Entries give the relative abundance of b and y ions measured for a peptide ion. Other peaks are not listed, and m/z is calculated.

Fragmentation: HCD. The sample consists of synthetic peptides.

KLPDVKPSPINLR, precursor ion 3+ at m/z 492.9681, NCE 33
picco 175.119: 11 y1
picco 242.186: 18 b2
picco 288.203: 2 y2
picco 306.695: 16 y5(2+)
picco 398.737: 18 y7(2+)
picco 402.246: 7 y3
picco 454.266: 7 b4
picco 462.785: 16 y8(2+)
picco 512.319: 9 y9(2+)
picco 515.330: 5 y4
picco 553.334: 5 b5
picco 569.833: 5 y10(2+)
picco 612.383: 23 y5
picco 618.359: 52 y11(2+)
picco 674.901: 7 y12(2+)
picco 699.415: 9 y6
picco 796.468: 100 y7
picco 924.562: 7 y8

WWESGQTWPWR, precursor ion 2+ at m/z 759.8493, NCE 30
picco 175.119: 9 y1
picco 361.198: 5 y2
picco 373.166: 26 b2
picco 458.251: 73 y3
picco 502.208: 7 b3
picco 644.330: 23 y4
picco 646.262: 3 b5
picco 666.810: 2 y10(2+)
picco 745.378: 21 y5
picco 873.437: 8 y6
picco 930.458: 20 y7
picco 1017.490: 55 y8
picco 1146.533: 100 y9
picco 1332.612: 19 y10

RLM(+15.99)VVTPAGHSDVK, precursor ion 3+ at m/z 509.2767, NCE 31
picco 147.113: 59 y1
picco 181.108: 5 y3(2+)
picco 246.181: 81 y2
picco 357.182: 3 y7(2+)
picco 358.710: 42 b6(2+)
picco 405.709: 56 y8(2+)
picco 417.228: 32 b3
picco 448.240: 12 y4
picco 456.233: 5 y9(2+)
picco 516.296: 69 b4
picco 539.795: 3 b10(2+)
picco 583.311: 5 b11(2+)
picco 585.299: 10 y5
picco 615.365: 51 b5
picco 640.824: 78 b12(2+)
picco 642.321: 36 y6
picco 713.358: 32 y7
picco 716.412: 64 b6
picco 810.410: 100 y8
picco 884.502: 5 b8
picco 911.458: 20 y9

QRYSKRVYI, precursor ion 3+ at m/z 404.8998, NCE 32
picco 132.102: 43 y1
picco 285.167: 13 b2
picco 295.165: 9 y2
picco 410.233: 100 b6(2+)
picco 448.230: 9 b3
picco 459.767: 38 b7(2+)
picco 464.766: 7 y7(2+)
picco 535.262: 7 b4
picco 541.299: 72 b8(2+)
picco 542.817: 16 y8(2+)
picco 663.357: 5 b5
picco 678.430: 11 y5
picco 765.462: 7 y6
picco 928.525: 8 y7

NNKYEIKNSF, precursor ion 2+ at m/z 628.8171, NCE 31
picco 166.086: 38 y1
picco 229.093: 65 b2
picco 253.118: 48 y2
picco 357.188: 25 b3
picco 367.161: 22 y3
picco 495.256: 95 y4
picco 502.762: 38 b8(2+)
picco 514.774: 65 y8(2+)
picco 520.251: 48 b4
picco 546.278: 40 b9(2+)
picco 571.796: 43 y9(2+)
picco 608.340: 73 y5
picco 649.294: 48 b5
picco 737.383: 35 y6
picco 762.378: 60 b6
picco 890.473: 18 b7
picco 900.446: 100 y7
picco 1028.541: 48 y8

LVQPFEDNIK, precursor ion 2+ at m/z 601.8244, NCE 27
picco 147.113: 4 y1
picco 213.160: 21 b2
picco 260.197: 1 y2
picco 341.218: 17 b3
picco 374.240: 4 y3
picco 383.193: 6 y6(2+)
picco 431.719: 6 y7(2+)
picco 489.267: 9 y4
picco 495.748: 4 y8(2+)
picco 618.309: 8 y5
picco 765.378: 10 y6
picco 862.430: 100 y7
picco 990.489: 10 y8
picco 1089.557: 1 y9

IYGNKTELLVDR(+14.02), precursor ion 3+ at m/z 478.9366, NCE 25
picco 189.135: 5 y1
picco 258.661: 2 y4(2+)
picco 277.155: 9 b2
picco 304.162: 6 y2
picco 403.230: 18 y3
picco 403.706: 1 b7(2+)
picco 494.295: 7 y8(2+)
picco 516.314: 15 y4
picco 551.317: 4 y9(2+)
picco 579.828: 75 y10(2+)
picco 629.398: 9 y5
picco 661.359: 100 y11(2+)
picco 758.441: 11 y6
picco 806.404: 5 b7
picco 859.488: 18 y7
picco 919.488: 7 b8
picco 987.583: 1 y8

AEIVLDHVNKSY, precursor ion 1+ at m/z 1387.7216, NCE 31
picco 201.087: 15 b2
picco 314.171: 60 b3
picco 413.239: 48 b4
picco 511.251: 15 y4
picco 526.324: 15 b5
picco 610.320: 6 y5
picco 641.350: 28 b6
picco 747.378: 58 y6
picco 778.409: 100 b7
picco 862.405: 18 y7
picco 877.478: 51 b8
picco 975.489: 11 y8
picco 991.521: 16 b9
picco 1119.616: 12 b10

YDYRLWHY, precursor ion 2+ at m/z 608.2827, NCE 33
picco 182.081: 20 y1
picco 279.098: 11 b2
picco 319.140: 69 y2
picco 387.706: 18 y5(2+)
picco 449.216: 3 b6(2+)
picco 469.238: 94 y6(2+)
picco 505.219: 6 y3
picco 517.746: 33 b7(2+)
picco 526.751: 37 y7(2+)
picco 598.262: 28 b4
picco 618.303: 6 y4
picco 711.346: 31 b5
picco 774.405: 12 y5
picco 897.425: 100 b6
picco 937.468: 24 y6
picco 1034.484: 12 b7
picco 1052.495: 26 y7

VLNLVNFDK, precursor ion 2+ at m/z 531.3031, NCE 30
picco 147.113: 2 y1
picco 213.160: 36 b2
picco 262.140: 5 y2
picco 327.203: 26 b3
picco 409.208: 7 y3
picco 425.227: 2 y7(2+)
picco 440.287: 4 b4
picco 481.769: 2 y8(2+)
picco 523.251: 24 y4
picco 622.320: 36 y5
picco 735.404: 22 y6
picco 849.446: 100 y7
picco 962.531: 19 y8